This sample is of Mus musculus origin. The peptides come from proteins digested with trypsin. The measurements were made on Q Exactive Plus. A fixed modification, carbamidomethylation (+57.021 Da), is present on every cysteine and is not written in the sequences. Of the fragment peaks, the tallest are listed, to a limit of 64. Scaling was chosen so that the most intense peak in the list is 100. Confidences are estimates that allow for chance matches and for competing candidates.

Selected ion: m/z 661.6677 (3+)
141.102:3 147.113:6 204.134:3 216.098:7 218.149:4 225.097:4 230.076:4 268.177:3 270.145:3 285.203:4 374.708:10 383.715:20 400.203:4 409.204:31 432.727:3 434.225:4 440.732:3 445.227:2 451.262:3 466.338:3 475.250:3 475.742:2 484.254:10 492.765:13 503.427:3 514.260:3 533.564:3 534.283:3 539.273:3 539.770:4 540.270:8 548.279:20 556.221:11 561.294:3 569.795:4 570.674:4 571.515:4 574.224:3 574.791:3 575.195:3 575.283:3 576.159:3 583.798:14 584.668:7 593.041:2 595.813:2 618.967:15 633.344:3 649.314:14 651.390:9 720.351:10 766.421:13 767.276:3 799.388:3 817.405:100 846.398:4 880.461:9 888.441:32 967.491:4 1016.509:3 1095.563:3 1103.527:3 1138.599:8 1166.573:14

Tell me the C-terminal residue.
K, that is, lysine.

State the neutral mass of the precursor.
Take the m/z, subtract 1.00728, multiply what remains by 3, and you get 1981.981 Da.

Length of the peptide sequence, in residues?
Length: 19 residues.

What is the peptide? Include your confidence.
1. RKPPTAN(deam)NSQAPATNSEAK (prob. 0.98)

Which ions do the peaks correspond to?
147.113 -> y1 | 216.098 -> int. SQ | 218.149 -> y2 | 230.076 -> int. N(deam)N | 268.177 -> b2-NH3 | 270.145 -> int. PTA | 285.203 -> b2 | 374.708 -> b7-H2O^2 | 383.715 -> b7^2 | 400.203 -> y8-H2O^2 | 409.204 -> y8^2 | 434.225 -> y4 | 440.732 -> b8^2 | 475.250 -> b9-H2O^2 | 475.742 -> b9-NH3^2 | 484.254 -> b9^2 | 539.273 -> b10-H2O^2 | 539.770 -> b10-NH3^2 | 548.279 -> b10^2 | 574.791 -> b11-H2O^2 | 575.283 -> b11-NH3^2 | 583.798 -> b11^2 | 649.314 -> y6 | 651.390 -> b6 | 720.351 -> y7 | 766.421 -> b7 | 799.388 -> y8-H2O | 817.405 -> y8 | 880.461 -> b8 | 888.441 -> y9 | 967.491 -> b9 | 1016.509 -> y10 | 1095.563 -> b10 | 1103.527 -> y11 | 1138.599 -> a11 | 1166.573 -> b11

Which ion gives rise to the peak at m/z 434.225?
Identity of m/z 434.225: y4 - the last 4 residues (SEAK), charge 1+.

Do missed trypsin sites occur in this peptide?
1: after R1.

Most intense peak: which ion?
For m/z 817.405, the assignment is y8: the last 8 residues (PATNSEAK), charge 1+.